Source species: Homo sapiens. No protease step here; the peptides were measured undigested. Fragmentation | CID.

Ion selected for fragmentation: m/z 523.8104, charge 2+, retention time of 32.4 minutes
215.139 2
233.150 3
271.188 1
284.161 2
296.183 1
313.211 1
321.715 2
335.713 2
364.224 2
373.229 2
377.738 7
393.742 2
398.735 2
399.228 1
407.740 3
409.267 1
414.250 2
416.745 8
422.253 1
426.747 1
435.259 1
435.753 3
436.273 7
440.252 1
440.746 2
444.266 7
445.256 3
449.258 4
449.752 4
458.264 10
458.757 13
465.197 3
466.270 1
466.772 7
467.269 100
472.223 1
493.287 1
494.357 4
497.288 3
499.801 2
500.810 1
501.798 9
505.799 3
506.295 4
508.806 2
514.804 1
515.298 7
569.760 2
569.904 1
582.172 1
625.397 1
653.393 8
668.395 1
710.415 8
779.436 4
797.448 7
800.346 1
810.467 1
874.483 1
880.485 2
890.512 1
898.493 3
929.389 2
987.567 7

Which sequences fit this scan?
RRILMGSTL (confident, 99%)

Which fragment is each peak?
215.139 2 y2-H2O
233.150 3 y2
271.188 1 n/a
284.161 2 n/a
296.183 1 b2-NH3
313.211 1 b2
321.715 2 n/a
335.713 2 b5++
364.224 2 b6++
373.229 2 n/a
377.738 7 n/a
393.742 2 n/a
398.735 2 b7-H2O++
399.228 1 b7-NH3++
407.740 3 b7++
409.267 1 b3-NH3
414.250 2 n/a
416.745 8 n/a
422.253 1 n/a
426.747 1 n/a
435.259 1 n/a
435.753 3 n/a
436.273 7 n/a
440.252 1 n/a
440.746 2 n/a
444.266 7 n/a
445.256 3 n/a
449.258 4 b8-H2O++
449.752 4 b8-NH3++
458.264 10 b8++
458.757 13 n/a
465.197 3 n/a
466.270 1 n/a
466.772 7 n/a
467.269 100 n/a
472.223 1 n/a
493.287 1 n/a
494.357 4 n/a
497.288 3 n/a
499.801 2 n/a
500.810 1 n/a
501.798 9 n/a
505.799 3 n/a
506.295 4 n/a
508.806 2 n/a
514.804 1 prec-H2O++
515.298 7 prec-NH3++
569.760 2 n/a
569.904 1 n/a
582.172 1 n/a
625.397 1 n/a
653.393 8 b5-NH3
668.395 1 n/a
710.415 8 b6-NH3
779.436 4 n/a
797.448 7 b7-NH3
800.346 1 n/a
810.467 1 n/a
874.483 1 n/a
880.485 2 n/a
890.512 1 y8
898.493 3 b8-NH3
929.389 2 n/a
987.567 7 n/a